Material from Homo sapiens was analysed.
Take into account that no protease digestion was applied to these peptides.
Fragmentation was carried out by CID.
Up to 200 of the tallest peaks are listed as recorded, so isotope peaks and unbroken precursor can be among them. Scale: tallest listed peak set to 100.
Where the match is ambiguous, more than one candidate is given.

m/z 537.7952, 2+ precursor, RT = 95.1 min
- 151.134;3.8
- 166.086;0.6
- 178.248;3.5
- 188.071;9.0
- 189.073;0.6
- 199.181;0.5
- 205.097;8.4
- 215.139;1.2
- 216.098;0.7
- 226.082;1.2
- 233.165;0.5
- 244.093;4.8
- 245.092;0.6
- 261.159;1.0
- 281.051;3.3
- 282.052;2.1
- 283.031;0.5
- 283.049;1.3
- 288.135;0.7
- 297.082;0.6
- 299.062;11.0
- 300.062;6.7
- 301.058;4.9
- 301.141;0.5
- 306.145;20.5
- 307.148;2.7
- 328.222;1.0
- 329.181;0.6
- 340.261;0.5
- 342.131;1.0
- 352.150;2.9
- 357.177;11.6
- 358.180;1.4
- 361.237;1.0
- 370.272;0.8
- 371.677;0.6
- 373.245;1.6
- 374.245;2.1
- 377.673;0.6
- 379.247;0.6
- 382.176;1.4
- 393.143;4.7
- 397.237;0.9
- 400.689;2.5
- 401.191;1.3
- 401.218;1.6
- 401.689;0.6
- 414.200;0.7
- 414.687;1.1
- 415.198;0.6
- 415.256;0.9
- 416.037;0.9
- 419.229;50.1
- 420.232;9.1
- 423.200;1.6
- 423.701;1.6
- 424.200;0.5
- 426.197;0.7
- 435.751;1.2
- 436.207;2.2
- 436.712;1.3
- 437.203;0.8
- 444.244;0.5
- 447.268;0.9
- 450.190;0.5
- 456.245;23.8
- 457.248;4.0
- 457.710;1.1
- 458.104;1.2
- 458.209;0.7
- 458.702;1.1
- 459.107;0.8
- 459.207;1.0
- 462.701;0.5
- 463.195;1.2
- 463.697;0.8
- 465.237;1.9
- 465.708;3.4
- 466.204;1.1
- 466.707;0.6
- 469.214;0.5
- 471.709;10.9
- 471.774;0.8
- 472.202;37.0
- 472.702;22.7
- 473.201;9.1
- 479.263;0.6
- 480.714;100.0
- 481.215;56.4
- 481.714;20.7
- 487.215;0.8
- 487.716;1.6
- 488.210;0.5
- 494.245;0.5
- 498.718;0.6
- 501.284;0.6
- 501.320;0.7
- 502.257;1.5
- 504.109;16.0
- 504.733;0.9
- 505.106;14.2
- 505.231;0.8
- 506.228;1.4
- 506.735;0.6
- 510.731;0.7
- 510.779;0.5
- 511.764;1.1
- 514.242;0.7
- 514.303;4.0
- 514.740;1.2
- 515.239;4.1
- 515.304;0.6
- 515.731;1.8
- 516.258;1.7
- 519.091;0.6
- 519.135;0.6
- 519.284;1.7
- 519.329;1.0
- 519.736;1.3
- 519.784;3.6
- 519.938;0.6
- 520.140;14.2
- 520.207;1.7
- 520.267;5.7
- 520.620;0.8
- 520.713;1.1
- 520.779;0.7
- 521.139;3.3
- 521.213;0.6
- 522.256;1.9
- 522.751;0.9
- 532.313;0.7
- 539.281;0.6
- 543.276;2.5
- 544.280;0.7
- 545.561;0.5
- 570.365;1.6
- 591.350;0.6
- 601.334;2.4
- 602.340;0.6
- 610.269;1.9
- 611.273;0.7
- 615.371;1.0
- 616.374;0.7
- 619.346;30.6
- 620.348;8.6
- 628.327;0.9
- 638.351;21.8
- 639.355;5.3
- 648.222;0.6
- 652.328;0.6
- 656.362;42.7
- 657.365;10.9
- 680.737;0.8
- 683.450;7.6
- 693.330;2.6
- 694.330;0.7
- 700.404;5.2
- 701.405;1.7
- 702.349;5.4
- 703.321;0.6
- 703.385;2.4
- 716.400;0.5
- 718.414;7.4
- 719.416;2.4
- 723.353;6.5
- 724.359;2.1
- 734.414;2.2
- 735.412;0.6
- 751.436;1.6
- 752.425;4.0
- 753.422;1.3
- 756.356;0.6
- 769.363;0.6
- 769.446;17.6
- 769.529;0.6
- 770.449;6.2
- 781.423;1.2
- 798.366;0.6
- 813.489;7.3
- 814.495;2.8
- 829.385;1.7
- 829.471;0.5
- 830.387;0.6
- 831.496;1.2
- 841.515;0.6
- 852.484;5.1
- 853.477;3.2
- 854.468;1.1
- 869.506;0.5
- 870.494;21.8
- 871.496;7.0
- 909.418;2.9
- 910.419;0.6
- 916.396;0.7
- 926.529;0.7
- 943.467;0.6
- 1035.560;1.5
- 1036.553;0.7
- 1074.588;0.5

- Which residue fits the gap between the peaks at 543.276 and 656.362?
  With a residue mass of 113.084, leucine or isoleucine (L/I) matches the gap of 113.086.

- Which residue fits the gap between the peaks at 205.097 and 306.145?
  The step is 101.048; threonine (T) has residue mass 101.048 and matches it.

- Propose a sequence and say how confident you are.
  NEIVSLLTW
Match probability: 99%

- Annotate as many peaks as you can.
  205.097 [y1] | 215.139 [int. LT] | 216.098 [a2] | 226.082 [b2-H2O] | 244.093 [b2] | 288.135 [y2-H2O] | 306.145 [y2] | 307.148 [y2 iso1] | 328.222 [int. LLT] | 329.181 [a3] | 357.177 [b3] | 358.180 [b3 iso1] | 401.218 [y3-H2O] | 415.256 [int. SLLT] | 419.229 [y3] | 420.232 [y3 iso1] | 456.245 [b4] | 457.248 [b4 iso1] | 514.303 [y4-H2O] | 515.304 [y4-H2O iso1] | 532.313 [y4] | 543.276 [b5] | 544.280 [b5 iso1] | 601.334 [y5-H2O] | 602.340 [y5-H2O iso1] | 619.346 [y5] | 620.348 [y5 iso1] | 638.351 [b6-H2O] | 639.355 [b6-H2O iso1] | 656.362 [b6] | 657.365 [b6 iso1] | 700.404 [y6-H2O] | 701.405 [y6-H2O iso1] | 718.414 [y6] | 719.416 [y6 iso1] | 751.436 [b7-H2O] | 752.425 [b7-NH3] | 753.422 [b7-NH3 iso1] | 769.446 [b7] | 770.449 [b7 iso1] | 813.489 [y7-H2O] | 814.495 [y7-H2O iso1] | 831.496 [y7] | 852.484 [b8-H2O] | 870.494 [b8] | 871.496 [b8 iso1] | 1074.588 [prec]

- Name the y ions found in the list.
  y1, y2, y3, y4, y5, y6 and y7.

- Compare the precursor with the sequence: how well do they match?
  Using the theoretical m/z of 537.7951, one obtains an error of +0.1 ppm.

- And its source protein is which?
  Exocyst complex component 3 (EXOC3, O60645), residues 334 to 342.